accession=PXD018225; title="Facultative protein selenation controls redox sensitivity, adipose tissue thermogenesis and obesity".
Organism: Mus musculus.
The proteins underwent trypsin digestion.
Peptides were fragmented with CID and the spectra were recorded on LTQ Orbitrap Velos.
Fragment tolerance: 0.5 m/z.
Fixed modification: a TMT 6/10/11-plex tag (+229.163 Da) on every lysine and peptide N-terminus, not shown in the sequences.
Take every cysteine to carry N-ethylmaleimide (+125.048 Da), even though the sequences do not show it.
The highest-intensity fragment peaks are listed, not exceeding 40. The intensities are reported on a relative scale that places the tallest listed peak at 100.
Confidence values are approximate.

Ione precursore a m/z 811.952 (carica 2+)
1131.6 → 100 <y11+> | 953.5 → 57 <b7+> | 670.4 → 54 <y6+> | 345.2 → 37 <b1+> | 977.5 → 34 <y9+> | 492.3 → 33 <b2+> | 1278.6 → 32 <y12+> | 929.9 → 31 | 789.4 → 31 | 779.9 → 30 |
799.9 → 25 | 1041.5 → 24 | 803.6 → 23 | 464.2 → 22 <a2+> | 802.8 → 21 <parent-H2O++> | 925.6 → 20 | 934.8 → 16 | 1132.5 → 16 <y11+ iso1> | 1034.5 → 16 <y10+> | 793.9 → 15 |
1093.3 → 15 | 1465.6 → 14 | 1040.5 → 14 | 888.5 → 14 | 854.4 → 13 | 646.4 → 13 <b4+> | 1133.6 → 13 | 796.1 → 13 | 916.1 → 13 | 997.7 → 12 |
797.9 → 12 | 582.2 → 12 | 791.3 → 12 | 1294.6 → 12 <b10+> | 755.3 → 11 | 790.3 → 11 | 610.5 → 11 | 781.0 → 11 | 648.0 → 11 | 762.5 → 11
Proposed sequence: DFPGPPLPPFPGR (prob. 99%)
Monoisotopic mass: 1621.8820 Da | Matched intensity: 51% | Bond coverage: 6 of 12 | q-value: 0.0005 | Source protein: Melanoma inhibitory activity protein 2 (Mia2, Q91ZV0) | Position in protein: 1332-1344 | Order not shown by the fragments: P5-L7, P8-F10, P11-R13